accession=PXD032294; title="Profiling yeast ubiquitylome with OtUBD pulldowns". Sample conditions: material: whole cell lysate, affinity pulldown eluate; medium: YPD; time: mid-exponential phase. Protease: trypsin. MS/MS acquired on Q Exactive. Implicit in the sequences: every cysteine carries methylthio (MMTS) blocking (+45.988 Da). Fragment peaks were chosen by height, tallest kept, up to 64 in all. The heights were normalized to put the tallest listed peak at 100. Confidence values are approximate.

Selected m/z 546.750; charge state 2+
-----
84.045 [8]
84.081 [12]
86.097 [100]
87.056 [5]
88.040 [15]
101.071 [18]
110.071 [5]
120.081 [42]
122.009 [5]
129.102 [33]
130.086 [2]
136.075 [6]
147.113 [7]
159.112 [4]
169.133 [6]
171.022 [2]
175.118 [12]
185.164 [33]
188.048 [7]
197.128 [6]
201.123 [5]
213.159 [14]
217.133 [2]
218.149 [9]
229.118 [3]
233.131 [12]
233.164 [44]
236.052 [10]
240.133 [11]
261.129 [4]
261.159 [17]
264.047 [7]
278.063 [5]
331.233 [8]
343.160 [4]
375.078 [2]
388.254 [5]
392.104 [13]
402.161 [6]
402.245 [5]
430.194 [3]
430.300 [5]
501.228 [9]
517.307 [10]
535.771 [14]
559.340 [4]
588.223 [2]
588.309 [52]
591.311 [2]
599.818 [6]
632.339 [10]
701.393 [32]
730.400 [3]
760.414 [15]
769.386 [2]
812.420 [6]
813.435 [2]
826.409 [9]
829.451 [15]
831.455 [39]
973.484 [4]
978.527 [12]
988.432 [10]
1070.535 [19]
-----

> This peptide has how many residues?
Residue count: 9.

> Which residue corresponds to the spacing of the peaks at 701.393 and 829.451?
The spacing comes out at 128.058. That corresponds to glutamine (Q), residue mass 128.059.

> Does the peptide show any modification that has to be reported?
No, none.

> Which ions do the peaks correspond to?
* 84.05 = imm. E-18
* 86.10 = imm. L/I
* 87.06 = a1
* 101.07 = imm. Q
* 175.12 = y1
* 236.05 = a2
* 264.05 = b2
* 375.08 = b3-17
* 392.10 = b3
* 402.25 = y3
* 588.31 = y5
* 701.39 = y6
* 812.42 = y7-17
* 829.45 = y7

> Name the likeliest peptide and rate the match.
NCQIGENIR
Confidence in the match: near certain

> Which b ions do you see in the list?
b2 and b3.

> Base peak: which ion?
m/z 86.097 represents imm. L/I, namely the immonium ion of leucine or isoleucine.

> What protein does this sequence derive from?
Translation initiation factor eIF2B subunit epsilon (GCD6, P32501), residues 365 to 373.